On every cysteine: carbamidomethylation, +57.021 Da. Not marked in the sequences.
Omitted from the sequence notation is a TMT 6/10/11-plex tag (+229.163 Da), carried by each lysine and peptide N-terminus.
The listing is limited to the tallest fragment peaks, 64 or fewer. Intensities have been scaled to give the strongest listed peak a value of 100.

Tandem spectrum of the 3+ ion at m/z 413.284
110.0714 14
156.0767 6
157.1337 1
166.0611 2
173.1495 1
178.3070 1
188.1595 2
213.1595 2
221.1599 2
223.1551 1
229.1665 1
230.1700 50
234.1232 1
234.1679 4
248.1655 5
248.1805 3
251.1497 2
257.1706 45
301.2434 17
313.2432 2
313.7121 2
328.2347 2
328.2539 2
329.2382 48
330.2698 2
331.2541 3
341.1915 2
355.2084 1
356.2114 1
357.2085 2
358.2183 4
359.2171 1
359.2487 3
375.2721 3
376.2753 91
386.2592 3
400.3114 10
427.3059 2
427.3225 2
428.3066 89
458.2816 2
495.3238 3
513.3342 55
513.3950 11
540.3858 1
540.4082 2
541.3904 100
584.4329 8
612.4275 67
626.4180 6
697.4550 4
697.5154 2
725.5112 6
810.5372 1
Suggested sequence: VVLAIHK, 0.99
PTMs: only the fixed ones
Monoisotopic mass: 1236.8324 Da
Matched intensity: 90%
Protein match: Villin-1 (Vil1, Q62468)
Location: 47-53
Neutral mass: 1236.830 Da
Specificity: one end was not made by the enzyme
Order taken from the database: none
Marked peaks:
  110.07 H immonium
  213.16 VL internal
  223.16 IH-CO internal
  230.17 cleaved tag
  251.15 IH internal
  257.17 y2++
  301.24 a1
  313.71 y3++
  329.24 b1
  359.25 y1-NH3
  376.28 y1
  400.31 a2
  428.31 b2
  495.32 y2-H2O
  513.33 y2
  513.40 a3
  541.39 b3
  584.43 a4
  612.43 b4
  626.42 y3
  697.46 y4
  697.52 a5
  725.51 b5
  810.54 y5

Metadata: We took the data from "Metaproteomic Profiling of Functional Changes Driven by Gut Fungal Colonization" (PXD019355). Organism of origin: Mus musculus. The sample: material: jejunal tissue. The proteins were cleaved with trypsin. The measurements used Orbitrap Fusion Lumos as the mass spectrometer and HCD for fragmentation.